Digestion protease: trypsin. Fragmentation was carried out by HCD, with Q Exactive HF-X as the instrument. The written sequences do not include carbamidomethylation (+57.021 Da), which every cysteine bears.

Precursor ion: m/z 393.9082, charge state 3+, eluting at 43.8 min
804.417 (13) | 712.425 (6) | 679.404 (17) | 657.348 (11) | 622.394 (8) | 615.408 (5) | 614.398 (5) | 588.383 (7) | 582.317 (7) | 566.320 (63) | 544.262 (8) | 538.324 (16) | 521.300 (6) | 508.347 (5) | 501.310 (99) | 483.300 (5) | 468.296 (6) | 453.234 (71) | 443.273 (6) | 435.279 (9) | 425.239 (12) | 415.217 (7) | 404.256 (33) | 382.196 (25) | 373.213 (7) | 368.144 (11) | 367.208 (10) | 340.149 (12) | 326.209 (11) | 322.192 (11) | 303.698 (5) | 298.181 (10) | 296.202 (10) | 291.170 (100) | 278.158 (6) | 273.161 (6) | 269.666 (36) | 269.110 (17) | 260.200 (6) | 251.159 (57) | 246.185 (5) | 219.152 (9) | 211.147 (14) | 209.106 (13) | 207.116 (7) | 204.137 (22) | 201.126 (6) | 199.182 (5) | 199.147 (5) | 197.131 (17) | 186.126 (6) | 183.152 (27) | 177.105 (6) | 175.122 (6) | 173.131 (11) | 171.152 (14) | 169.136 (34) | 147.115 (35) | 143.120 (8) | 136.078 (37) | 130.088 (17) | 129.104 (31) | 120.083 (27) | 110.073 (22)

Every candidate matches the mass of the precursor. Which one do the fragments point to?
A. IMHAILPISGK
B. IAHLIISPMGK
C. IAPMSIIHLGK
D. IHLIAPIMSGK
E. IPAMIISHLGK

Best fit: A
Ion matches (b and y): 12 for A, 5 for B, 2 for C, 3 for D and 3 for E.

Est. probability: 0.99
Marked peaks: immonium H (110.07), y(1)-H2O (129.10), y(1)-NH3 (130.09), y(1) (147.12), internal-IS-CO (173.13), internal-LP-CO (183.15), y(2)-H2O (186.13), internal-IS (201.13), y(2) (204.14), internal-HA (209.11), internal-LP (211.15), y(5)^2 (251.16), internal-MH (269.11), y(3)-H2O (273.16), y(3) (291.17), internal-PIS (298.18), internal-HAI (322.19), internal-MHA (340.15), b(3) (382.20), y(4) (404.26), a(4) (425.24), internal-HAIL (435.28), b(4) (453.23), y(9)^2 (468.30), y(5)-H2O (483.30), y(5) (501.31), a(5) (538.32), b(5) (566.32), y(6) (614.40), b(6) (679.40)